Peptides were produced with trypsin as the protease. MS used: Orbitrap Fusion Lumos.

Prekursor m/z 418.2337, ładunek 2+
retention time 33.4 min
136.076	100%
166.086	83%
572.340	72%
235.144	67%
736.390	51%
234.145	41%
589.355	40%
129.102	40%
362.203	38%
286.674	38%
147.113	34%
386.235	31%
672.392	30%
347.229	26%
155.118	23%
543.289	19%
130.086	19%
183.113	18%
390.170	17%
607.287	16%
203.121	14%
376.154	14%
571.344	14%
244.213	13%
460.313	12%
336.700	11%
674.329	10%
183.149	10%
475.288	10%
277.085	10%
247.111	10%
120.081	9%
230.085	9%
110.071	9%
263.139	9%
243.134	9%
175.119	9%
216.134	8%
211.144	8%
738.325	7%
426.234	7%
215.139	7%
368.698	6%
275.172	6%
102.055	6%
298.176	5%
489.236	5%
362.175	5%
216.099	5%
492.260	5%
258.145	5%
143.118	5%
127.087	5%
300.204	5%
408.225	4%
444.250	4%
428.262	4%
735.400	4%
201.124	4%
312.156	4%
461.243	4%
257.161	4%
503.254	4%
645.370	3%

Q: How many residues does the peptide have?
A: Residues: 7.

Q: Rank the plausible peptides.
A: VM[Oxidation]EILSK, secure, 99%

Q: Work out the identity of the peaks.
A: {"147.113": "y1", "234.145": "y2", "347.229": "y3", "460.313": "y4", "589.355": "y5", "736.390": "y6", "368.698": "y6²⁺", "247.111": "b2", "376.154": "b3", "489.236": "b4", "129.102": "y1-H2O", "130.086": "y1-NH3", "216.134": "y2-H2O", "571.344": "y5-H2O", "672.392": "y6-CH4SO", "336.700": "y6-CH4SO²⁺", "183.113": "b2-CH4SO", "312.156": "b3-CH4SO", "461.243": "a4", "386.235": "p-CH4SO²⁺", "390.170": "M[Oxidation]EI internal", "503.254": "M[Oxidation]EIL internal", "102.055": "imm E"}
Probably mixed in: VYPISQK, charge 2, m/z 417.74; its peaks: b2 263.139, y2 275.172, y3 362.203, y4 475.288, y5 572.340, y6 735.400